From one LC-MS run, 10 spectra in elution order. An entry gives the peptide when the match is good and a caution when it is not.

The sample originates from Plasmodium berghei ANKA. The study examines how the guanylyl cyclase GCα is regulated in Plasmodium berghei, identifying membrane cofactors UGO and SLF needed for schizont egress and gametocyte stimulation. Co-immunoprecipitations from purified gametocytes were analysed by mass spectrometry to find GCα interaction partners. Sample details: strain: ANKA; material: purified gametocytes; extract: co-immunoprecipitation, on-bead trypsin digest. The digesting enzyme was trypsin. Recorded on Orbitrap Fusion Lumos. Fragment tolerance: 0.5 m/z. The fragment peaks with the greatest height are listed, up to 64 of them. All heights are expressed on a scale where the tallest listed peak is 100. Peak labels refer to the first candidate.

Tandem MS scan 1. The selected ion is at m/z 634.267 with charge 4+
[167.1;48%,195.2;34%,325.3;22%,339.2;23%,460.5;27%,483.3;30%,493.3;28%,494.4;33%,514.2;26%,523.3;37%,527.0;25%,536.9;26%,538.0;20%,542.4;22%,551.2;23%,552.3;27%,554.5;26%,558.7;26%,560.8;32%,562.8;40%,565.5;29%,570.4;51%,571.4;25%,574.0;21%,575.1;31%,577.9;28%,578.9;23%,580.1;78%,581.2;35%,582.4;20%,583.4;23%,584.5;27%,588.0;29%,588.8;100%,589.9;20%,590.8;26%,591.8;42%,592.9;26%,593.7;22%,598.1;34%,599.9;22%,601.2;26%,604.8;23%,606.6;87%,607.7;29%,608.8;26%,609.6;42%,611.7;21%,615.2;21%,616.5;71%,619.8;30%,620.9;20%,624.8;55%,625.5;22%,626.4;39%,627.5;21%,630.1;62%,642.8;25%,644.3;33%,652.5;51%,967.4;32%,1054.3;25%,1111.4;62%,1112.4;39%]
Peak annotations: none made
Best candidate: no confident match
Precursor neutral mass: 2533.039 Da

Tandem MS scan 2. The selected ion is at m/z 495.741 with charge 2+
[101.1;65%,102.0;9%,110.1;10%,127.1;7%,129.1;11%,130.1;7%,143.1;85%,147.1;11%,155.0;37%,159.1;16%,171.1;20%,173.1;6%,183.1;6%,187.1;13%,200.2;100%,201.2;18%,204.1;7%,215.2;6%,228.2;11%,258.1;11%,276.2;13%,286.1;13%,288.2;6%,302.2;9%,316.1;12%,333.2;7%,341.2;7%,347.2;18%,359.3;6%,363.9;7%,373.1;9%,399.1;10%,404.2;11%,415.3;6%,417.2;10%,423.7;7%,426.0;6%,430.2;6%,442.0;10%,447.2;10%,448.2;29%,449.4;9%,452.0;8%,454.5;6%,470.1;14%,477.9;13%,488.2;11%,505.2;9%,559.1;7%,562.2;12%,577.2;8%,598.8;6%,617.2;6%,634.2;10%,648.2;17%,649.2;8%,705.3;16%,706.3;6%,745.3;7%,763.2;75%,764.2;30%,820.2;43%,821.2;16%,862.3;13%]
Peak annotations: y1 +K 147.1, y2 +E 276.2, y3 +A 347.2, y4 +T 448.2, y5 +E[Carbamidomethyl] 634.2, y6 +A 705.3, y7 +D 820.2, b2 +AV 171.1, b3 +D 286.1, y1-18 129.1, y4-18 430.2, y5-17 617.2, a2 143.1, a3 or y2-18 258.1, y4 iso1 449.4, y6 iso1 706.3, y7 iso1 821.2
Best candidate: AVDAE[Carbamidomethyl]TAEK, tentative; else AVD[Carbamidomethyl]AETAEK, doubtful
Precursor neutral mass: 989.467 Da

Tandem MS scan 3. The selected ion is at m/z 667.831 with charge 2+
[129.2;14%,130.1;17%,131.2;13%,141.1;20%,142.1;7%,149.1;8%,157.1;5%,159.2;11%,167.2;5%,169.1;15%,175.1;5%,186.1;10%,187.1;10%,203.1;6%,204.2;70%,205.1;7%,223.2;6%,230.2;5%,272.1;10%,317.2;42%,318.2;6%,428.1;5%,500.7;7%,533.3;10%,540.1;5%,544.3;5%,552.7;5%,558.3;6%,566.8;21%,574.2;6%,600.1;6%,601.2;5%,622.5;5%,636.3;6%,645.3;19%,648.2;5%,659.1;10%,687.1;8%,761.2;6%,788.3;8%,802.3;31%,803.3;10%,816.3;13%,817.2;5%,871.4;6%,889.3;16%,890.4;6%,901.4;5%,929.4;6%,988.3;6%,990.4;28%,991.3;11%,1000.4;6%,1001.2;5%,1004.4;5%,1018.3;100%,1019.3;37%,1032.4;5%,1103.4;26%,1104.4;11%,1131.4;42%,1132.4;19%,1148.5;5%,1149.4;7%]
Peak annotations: none made
Best candidate: no confident match
Precursor neutral mass: 1333.647 Da

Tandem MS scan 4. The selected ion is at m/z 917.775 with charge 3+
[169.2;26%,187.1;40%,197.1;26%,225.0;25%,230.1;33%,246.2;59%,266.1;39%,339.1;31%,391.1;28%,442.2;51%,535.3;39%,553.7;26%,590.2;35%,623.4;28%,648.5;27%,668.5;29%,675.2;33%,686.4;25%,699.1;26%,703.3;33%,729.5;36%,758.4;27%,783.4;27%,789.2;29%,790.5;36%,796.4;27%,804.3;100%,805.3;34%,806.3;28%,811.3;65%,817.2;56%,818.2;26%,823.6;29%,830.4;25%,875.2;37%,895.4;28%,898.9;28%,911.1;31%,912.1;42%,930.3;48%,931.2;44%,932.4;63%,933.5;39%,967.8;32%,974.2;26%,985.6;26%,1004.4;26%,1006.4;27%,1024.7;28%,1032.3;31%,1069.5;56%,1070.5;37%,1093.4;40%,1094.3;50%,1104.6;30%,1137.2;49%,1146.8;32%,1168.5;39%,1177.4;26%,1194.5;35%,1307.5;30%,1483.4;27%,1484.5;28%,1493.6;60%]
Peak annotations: y2 +VK 246.2, y4 +PV 442.2, y7 +SSS 703.3, y8 +T 804.3, y9 +K 932.4, y10 +H 1069.5, y10^2 535.3, y11 +V 1168.5, y13^2 +EV 699.1, y16^2 +YTC[Carbamidomethyl] 911.1, y17^2 +L 967.8, b2 +AD 187.1, b7 817.2, b8 +L 930.3, b12 1483.4, b16^2 974.2, y7-17 686.4, b10-17 1177.4, a7 789.2, y18^2 or b17^2 1024.7, b9 or y19^2 1093.4, b10 or b21-18^2 1194.5, y8 iso1 805.3, b7 iso1 818.2, y9 iso1 933.5, y10 iso1 1070.5, b12 iso1 1484.5
Best candidate: ADYESHNLYTC[Carbamidomethyl]EVVHKTSSSPVVK as its M+1 isotope, confident
Calculated monoisotopic mass: 2749.3017 Da
Explained intensity: 47%
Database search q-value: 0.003
Precursor neutral mass: 2750.303 Da (M+1 peak)

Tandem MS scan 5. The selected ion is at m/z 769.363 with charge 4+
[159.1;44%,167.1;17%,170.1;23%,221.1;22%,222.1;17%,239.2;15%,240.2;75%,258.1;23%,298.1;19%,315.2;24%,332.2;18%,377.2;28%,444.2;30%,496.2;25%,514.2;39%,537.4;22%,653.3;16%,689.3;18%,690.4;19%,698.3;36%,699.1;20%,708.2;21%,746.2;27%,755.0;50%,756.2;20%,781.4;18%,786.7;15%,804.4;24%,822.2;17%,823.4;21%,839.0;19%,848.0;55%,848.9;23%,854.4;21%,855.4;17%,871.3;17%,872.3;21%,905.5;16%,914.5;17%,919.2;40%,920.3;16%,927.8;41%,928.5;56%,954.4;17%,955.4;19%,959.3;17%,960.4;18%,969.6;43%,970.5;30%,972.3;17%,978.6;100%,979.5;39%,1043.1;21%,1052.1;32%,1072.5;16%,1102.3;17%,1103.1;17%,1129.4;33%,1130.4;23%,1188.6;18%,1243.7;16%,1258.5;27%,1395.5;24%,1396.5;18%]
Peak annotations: y3 +TEK 377.2, y4 +H 514.2, y5 +H[Carbamidomethyl] 708.2, y6 +N 822.2, y7 +H 959.3, y8 +L 1072.5, y9 +G 1129.4, y10 +E 1258.5, y11 +H 1395.5, y11^2 698.3, y12^2 +L 755.0, y14^2 +SV 848.0, y15^2 +C[Carbamidomethyl] 927.8, y16^2 +T 978.6, y17^2 +F 1052.1, b3 +EKW 444.2, b7 871.3, b8 +T 972.3, y4-18 496.2, y5-18 690.4, y14-18^2 839.0, y17-18^2 1043.1, b8-18 954.4, b8-17 955.4, b2 or y2-18 258.1, y13^2 or y6-18 804.4, b21^3 or b7-17 854.4, y18^2 or b9-17 1102.3, imm(W) 159.1, y9 iso1 1130.4, y11 iso1 1396.5
Best candidate: EKWQQGNTFTC[Carbamidomethyl]SVLHEGLHNH[Carbamidomethyl]HTEK, leaning
Precursor neutral mass: 3073.423 Da

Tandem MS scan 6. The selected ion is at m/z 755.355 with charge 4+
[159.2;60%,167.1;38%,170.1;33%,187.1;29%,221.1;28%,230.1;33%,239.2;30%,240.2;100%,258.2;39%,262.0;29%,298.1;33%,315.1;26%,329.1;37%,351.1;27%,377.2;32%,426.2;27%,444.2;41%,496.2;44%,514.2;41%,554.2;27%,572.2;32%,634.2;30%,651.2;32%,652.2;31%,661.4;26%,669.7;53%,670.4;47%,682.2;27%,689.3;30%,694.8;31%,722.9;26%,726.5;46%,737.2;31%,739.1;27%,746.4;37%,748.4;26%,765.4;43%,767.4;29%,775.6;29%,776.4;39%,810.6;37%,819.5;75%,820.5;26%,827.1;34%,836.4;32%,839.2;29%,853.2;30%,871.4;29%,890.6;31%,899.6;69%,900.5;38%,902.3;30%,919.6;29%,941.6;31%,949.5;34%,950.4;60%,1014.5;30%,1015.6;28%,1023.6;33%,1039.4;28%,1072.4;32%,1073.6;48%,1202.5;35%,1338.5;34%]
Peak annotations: y3 +TEK 377.2, y4 +H 514.2, y5 +H 651.2, y6 +N 765.4, y7 +H 902.3, y9 +GL 1072.4, y11 +HE 1338.5, y12^2 +L 726.5, y14^2 +SV 819.5, y15^2 +C[Carbamidomethyl] 899.6, y16^2 +T 950.4, y17^2 +F 1023.6, b2 +EK 258.2, b3 +W 444.2, b4 +Q 572.2, b5^2 +Q 351.1, b7 +GN 871.4, b3-18 426.2, b4-18 554.2, a2 230.1, y6-17 or y19-18^3 748.4, y13^2 or b13-17^2 775.6, imm(W) 159.2
Best candidate: EKWQQGNTFTC[Carbamidomethyl]SVLHEGLHNHHTEK as its M+1 isotope, doubtful; else EKWQQGN[Deamidated]TFTC[Carbamidomethyl]SVLHEGLHNHHTEK, doubtful; else EKWQQ[Deamidated]GNTFTC[Carbamidomethyl]SVLHEGLHNHHTEK, doubtful
Precursor neutral mass: 3017.391 Da (M+1 peak)

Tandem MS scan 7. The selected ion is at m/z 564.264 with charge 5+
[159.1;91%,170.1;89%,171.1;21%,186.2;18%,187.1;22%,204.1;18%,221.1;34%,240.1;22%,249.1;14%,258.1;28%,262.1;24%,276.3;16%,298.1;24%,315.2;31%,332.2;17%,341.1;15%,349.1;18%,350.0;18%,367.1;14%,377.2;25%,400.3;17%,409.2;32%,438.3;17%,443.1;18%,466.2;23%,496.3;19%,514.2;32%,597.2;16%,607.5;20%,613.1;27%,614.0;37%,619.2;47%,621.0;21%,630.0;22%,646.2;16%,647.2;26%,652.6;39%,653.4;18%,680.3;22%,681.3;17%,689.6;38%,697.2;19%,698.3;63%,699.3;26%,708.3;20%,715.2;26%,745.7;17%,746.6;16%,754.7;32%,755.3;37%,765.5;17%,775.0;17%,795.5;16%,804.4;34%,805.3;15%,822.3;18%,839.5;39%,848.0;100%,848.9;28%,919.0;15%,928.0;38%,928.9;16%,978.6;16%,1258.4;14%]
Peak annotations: y3 +TEK 377.2, y4 +H 514.2, y5 +H[Carbamidomethyl] 708.3, y6 +N 822.3, y10 1258.4, y10^2 630.0, y11^2 +H 698.3, y11^3 466.2, y12^2 +L 755.3, y13^2 +V 804.4, y14^2 +S 848.0, y15^2 +C[Carbamidomethyl] 928.0, y15^3 619.2, y16^2 +T 978.6, y16^3 652.6, b2 +WQ 315.2, b3 +Q 443.1, b6 +GNT 715.2, y13-18^2 795.5, y15-18^2 919.0, b2-17 298.1, b5-17 597.2, b6-18 697.2, b11-18^2 646.2, y2-18 or y4^2 258.1, imm(W) 159.1
Best candidate: WQQGNTFTC[Carbamidomethyl]SVLHEGLHNH[Carbamidomethyl]HTEK, tentative; else WQQGNTFTC[Carbamidomethyl]SVLHEGLHNHH[Carbamidomethyl]TEK, doubtful; else WQQGNTFTC[Carbamidomethyl]SVLHEGLH[Carbamidomethyl]NHHTEK, doubtful
Precursor neutral mass: 2816.284 Da

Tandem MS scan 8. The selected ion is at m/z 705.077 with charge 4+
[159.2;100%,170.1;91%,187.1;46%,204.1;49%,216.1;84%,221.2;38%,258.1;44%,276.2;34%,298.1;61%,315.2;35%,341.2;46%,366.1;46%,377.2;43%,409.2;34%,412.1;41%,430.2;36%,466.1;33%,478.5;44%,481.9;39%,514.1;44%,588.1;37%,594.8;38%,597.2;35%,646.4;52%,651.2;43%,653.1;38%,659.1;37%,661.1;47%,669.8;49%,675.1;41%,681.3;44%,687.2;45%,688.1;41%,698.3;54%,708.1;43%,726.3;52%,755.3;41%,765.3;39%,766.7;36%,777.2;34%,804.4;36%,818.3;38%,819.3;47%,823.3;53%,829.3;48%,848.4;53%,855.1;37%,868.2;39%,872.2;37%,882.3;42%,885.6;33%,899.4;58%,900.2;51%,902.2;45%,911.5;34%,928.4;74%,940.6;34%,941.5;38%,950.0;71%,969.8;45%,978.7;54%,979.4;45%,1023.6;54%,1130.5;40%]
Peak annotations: none made
Best candidate: no reliable match
Precursor neutral mass: 2816.279 Da

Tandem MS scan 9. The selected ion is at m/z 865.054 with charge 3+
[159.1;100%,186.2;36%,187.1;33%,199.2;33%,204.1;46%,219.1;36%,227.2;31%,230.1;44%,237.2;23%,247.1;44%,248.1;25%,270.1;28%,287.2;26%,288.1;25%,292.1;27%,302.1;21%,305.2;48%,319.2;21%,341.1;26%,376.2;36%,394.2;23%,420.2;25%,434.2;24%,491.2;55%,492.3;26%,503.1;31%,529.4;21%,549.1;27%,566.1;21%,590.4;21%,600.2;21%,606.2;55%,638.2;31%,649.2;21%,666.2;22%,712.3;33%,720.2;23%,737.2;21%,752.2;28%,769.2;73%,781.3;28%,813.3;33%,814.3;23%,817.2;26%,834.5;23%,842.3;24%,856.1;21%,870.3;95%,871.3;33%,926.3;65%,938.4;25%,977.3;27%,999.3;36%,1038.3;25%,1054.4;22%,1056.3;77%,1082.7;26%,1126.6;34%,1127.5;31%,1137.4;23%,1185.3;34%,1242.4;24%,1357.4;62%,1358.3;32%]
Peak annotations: y1 +K[Carbamidomethyl] 204.1, y2 +T 305.2, y3 +A 376.2, y4 +D 491.2, y5 +D 606.2, y6 +Y 769.2, y7 +T 870.3, y8 +W 1056.3, y9 +E 1185.3, y10 +G 1242.4, y11 +D 1357.4, b2 +VF 247.1, b4 +KQ 503.1, b5 +Y 666.2, b6 +A 737.2, b10 1137.4, y1-18 186.2, y2-18 287.2, y6-17 752.2, y8-18 1038.3, b5-17 649.2, b7-17 834.5, a2 219.1, a8 938.4, imm(W) 159.1, y7 iso1 871.3, y11 iso1 1358.3
Best candidate: VFKQYANDNGVDGEWTYDDATK[Carbamidomethyl], leaning
Precursor neutral mass: 2592.140 Da

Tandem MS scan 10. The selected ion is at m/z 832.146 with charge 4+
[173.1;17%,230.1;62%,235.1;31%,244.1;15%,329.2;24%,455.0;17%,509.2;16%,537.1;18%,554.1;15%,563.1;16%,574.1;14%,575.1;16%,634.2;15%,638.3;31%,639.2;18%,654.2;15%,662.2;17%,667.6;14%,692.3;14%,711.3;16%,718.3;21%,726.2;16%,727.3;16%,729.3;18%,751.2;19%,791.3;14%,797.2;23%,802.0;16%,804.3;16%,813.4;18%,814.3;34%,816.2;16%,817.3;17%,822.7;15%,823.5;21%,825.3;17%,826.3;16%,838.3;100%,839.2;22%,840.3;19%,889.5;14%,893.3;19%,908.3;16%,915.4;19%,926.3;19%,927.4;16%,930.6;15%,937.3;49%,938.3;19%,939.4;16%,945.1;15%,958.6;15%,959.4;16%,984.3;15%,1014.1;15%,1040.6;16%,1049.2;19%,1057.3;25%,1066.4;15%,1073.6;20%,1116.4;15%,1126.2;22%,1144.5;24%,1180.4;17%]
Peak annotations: y4 537.1, y5 +T 638.3, y6 +I 751.2, y7 +S 838.3, y8 +V 937.3, y9 +E 1066.4, y10 +N 1180.4, b2 +TQ 230.1, b3 +V 329.2, b5 +PH 563.1, b6 +V 662.2, b7 +Y 825.3, b8 +T 926.3, b9 +M 1057.3, b10 +S 1144.5, b15^2 893.3, b18^2 +MTQ 1073.6, b8-18 908.3, y7 iso1 839.2, y8 iso1 938.3
Best candidate: TQVPHVYTMSPTKE[Carbamidomethyl]EMTQNEVSITC[Carbamidomethyl]MVK, doubtful; else TQVPHVYTMSPTKEE[Carbamidomethyl]MTQNEVSITC[Carbamidomethyl]MVK, doubtful; else TQVPHVYTMSPTK[Carbamidomethyl]EEMTQNEVSITC[Carbamidomethyl]MVK, doubtful
Precursor neutral mass: 3324.555 Da